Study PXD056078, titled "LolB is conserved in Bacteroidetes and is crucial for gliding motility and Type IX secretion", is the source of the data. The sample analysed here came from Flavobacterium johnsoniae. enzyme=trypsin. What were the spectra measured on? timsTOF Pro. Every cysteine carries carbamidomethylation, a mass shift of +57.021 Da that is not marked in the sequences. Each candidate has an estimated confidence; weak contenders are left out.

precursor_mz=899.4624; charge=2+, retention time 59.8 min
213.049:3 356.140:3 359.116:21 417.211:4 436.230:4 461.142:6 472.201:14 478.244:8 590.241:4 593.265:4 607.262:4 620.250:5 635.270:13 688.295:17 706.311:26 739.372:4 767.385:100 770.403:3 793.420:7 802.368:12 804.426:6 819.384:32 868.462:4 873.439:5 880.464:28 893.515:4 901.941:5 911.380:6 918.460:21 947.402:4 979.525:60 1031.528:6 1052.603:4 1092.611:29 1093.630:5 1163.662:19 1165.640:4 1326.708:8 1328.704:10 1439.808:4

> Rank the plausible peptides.
NDELYAIVLPFSNFR
Estimated confidence: 0.99

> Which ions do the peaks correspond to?
213.05 -> b2-NH3 | 359.12 -> b3 | 436.23 -> y3 | 472.20 -> b4 | 593.27 -> int(PFSNF) | 635.27 -> b5 | 688.30 -> b6-H2O | 706.31 -> b6 | 767.39 -> y6 | 802.37 -> b7-NH3 | 819.38 -> b7 | 880.46 -> y7 | 918.46 -> b8 | 979.53 -> y8 | 1031.53 -> b9 | 1092.61 -> y9 | 1163.66 -> y10 | 1326.71 -> y11 | 1439.81 -> y12

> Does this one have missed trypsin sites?
No, none.

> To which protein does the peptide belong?
NTE family protein (SAMN05444388_10988, A0A1M5S1J3), residues 136 to 150.

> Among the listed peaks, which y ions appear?
y3, y6, y7, y8, y9, y10, y11 and y12.